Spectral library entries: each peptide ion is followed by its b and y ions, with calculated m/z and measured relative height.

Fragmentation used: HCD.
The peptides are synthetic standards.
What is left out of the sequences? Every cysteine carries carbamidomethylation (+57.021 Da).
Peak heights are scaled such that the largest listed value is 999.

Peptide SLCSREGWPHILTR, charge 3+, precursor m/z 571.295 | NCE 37
175.119 590 y1
201.123 277 b2
276.167 119 y2
320.200 406 y5++
368.727 348 y6++
389.251 529 y3
502.335 999 y4
537.245 83 b9++
604.287 65 b5
605.775 94 b10++
639.394 659 y5
662.317 30 b11++
676.365 140 y11++
733.330 62 b6
736.446 623 y6
756.380 760 y12++
790.351 354 b7
976.431 603 b8
979.547 53 y8
1108.590 37 y9

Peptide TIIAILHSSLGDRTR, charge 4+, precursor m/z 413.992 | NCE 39
175.119 963 y1
215.139 379 b2
216.638 244 y3++
276.167 264 y2
343.513 544 y9+++
381.207 164 y10+++
402.720 89 y7++
432.268 334 y3
446.236 821 y8++
514.765 999 y9++
571.307 699 y10++
627.849 161 y11++
663.368 315 y12++
891.464 176 y8

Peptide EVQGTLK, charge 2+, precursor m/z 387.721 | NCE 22
147.113 281 y1
229.118 62 b2
260.197 172 y2
273.666 332 y5++
418.266 999 y4
515.246 82 b5
546.325 479 y5

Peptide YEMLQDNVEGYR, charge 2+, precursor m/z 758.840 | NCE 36
175.119 158 y1
293.113 999 b2
338.182 38 y2
395.204 297 y3
424.154 102 b3
524.246 146 y4
623.315 78 y5
737.358 381 y6
852.385 363 y7
980.443 436 y8
1093.527 291 y9
1224.568 237 y10
1353.610 36 y11

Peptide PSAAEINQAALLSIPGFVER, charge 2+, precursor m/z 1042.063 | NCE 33
175.119 172 y1
185.092 91 b2
256.129 219 b3
304.162 48 y2
327.166 217 b4
403.230 36 y3
456.209 528 b5
569.293 243 b6
607.320 69 y5
683.336 75 b7
704.373 999 y6
811.394 123 b8
817.457 159 y7
882.432 94 b9
904.489 418 y8
953.469 74 b10
1017.573 344 y9
1066.553 85 b11
1130.657 293 y10
1201.694 422 y11
1272.731 400 y12
1400.790 193 y13
1514.833 336 y14
1627.917 122 y15
1756.959 36 y16

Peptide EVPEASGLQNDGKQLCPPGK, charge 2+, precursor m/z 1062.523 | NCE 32
301.187 210 y3
398.240 999 y4
558.270 129 y5
727.875 49 y13++
756.385 58 y14++
799.901 55 y15++
835.420 105 y16++
948.468 316 y18++
984.530 99 y9
1099.556 41 y10
1213.599 93 y11
1511.763 84 y14
1598.796 47 y15

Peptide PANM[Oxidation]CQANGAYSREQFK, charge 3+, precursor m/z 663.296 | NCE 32
147.113 999 y1
169.097 937 b2
283.140 839 b3
294.181 374 y2
430.175 361 b4
543.272 640 y9++
779.857 280 y13++
794.416 226 y6
847.854 165 b15++
957.479 440 y7
1028.516 147 y8
1085.537 397 y9
1199.580 181 y10